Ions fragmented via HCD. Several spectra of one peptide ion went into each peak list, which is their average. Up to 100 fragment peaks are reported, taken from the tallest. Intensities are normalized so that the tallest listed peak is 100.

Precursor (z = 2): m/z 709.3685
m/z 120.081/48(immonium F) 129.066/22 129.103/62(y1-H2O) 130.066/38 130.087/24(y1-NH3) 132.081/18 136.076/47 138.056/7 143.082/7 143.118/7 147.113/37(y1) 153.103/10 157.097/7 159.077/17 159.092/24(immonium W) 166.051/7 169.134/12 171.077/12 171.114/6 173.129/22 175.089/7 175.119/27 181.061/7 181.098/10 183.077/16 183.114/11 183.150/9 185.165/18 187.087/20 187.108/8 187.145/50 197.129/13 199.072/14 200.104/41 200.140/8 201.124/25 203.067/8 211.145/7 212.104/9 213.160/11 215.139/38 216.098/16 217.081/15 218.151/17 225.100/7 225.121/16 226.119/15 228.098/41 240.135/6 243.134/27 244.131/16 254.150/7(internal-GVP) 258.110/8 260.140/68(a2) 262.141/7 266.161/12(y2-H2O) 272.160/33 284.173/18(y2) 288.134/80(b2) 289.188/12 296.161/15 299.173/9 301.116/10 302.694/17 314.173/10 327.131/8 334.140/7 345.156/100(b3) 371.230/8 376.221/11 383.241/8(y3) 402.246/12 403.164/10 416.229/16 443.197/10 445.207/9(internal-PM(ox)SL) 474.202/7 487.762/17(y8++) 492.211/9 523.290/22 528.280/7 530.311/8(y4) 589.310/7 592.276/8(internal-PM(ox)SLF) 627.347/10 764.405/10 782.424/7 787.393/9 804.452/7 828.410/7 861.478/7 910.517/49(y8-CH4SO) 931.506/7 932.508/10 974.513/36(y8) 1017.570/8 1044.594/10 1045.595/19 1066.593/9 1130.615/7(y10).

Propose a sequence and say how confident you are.
  TWGVPM(ox)SLFVHK | 0.99

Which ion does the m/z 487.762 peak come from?
The signal at m/z 487.762 is annotated y8++: the last 8 residues (PMSLFVHK), charge 2+.

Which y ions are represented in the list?
y1, y2, y3, y4, y8 and y10.

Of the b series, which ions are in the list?
b2 and b3.